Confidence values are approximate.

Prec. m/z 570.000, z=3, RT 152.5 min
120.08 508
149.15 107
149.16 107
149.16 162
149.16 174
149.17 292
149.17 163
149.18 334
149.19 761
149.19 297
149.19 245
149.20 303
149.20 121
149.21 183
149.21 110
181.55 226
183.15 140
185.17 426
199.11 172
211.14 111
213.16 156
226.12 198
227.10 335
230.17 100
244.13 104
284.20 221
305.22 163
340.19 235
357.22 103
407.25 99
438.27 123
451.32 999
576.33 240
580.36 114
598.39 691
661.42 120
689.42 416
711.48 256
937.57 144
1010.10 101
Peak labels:
F immonium: 120.08
a2: 185.17
b2: 213.16
internal AAT-H2O: 226.12
internal AAT: 244.13
b3: 284.20
tag ion: 305.22
internal PEL: 340.19
internal AATL: 357.22
b5-H2O: 438.27
y1: 451.32
y2: 598.39
y3: 711.48
y5: 937.57
Potential peptides:
1. IVAATLSDPELFK[TMTpro] 99%
Mods: a TMTpro tag on K13 | Chemical formula: C73[13C]7H131N15[15N]2O23 | Calculated monoisotopic mass: 1706.9779 Da | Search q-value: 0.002 | From protein: Aspartate aminotransferase, cytoplasmic (Got1, P05201) | Organism: Mus musculus

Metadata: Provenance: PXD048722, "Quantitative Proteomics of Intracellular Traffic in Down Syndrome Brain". The material is from Mus musculus. Sample conditions: strain: Ts65Dn x B6C3F1 offspring; material: cerebral cortex synaptic fraction; extract: Triton-insoluble synaptic fraction. The protein sample was treated with trypsin for digestion. Spectra from Orbitrap Fusion.